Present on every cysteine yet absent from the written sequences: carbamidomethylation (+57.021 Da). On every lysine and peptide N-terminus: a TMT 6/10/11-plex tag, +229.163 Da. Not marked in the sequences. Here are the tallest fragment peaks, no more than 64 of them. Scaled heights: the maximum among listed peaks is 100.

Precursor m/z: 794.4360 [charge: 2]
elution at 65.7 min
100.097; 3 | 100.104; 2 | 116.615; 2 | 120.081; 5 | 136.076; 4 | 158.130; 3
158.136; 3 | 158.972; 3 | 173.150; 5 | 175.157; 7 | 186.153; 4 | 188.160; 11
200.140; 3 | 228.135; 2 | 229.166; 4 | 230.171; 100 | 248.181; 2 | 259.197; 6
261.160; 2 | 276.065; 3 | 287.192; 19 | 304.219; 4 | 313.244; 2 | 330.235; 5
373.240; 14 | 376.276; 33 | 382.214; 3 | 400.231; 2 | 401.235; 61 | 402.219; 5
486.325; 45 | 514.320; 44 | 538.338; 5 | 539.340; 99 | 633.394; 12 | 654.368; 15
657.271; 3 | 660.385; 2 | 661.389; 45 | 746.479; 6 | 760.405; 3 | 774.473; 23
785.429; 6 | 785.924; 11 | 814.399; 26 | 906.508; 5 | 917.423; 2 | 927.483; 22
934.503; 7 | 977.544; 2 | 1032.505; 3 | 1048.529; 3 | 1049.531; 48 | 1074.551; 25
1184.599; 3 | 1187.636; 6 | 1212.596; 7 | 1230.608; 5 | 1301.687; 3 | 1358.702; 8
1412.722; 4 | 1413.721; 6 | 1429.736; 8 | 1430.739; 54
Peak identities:
376.276  y1 +K
539.340  y2 +Y
654.368  y3 +D
814.399  y4 +C
927.483  y5 +L
1074.551  y6 +F
1187.636  y7 +I
1301.687  y8 +N
287.192  b1 +G
401.235  b2 +N
514.320  b3 +I
661.389  b4 +F
774.473  b5 +L
934.503  b6 +C
1049.531  b7 +D
1212.596  b8 +Y
1032.505  b7-NH3
259.197  a1
373.240  a2
486.325  a3
633.394  a4
746.479  a5
906.508  a6
1184.599  a8
785.429  parent-H2O²⁺
785.924  parent-NH3²⁺
200.140  int. NI-CO
228.135  int. NI
261.160  int. IF
276.065  int. CD
120.081  F immonium
136.076  Y immonium
230.171  tag ion
Candidate sequences: {"GNIFLCDYK": "secure, 99%"}
Modifications: only the fixed ones; Formula: C67[13C]8H116N14[15N]2O19S; Monoisotopic mass: 1586.8532 Da; Intensity explained: 80%; Backbone bonds with an ion: 8 of 8; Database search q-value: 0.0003; Neutral mass: 1586.857 Da; Order not fixed by the main ion series: none

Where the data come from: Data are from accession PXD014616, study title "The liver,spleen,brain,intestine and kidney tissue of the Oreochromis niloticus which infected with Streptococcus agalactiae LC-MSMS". Sample species: Oreochromis niloticus niloticus. Sample conditions: fraction: 5. Protease: trypsin. Instrument and fragmentation method: Q Exactive, HCD.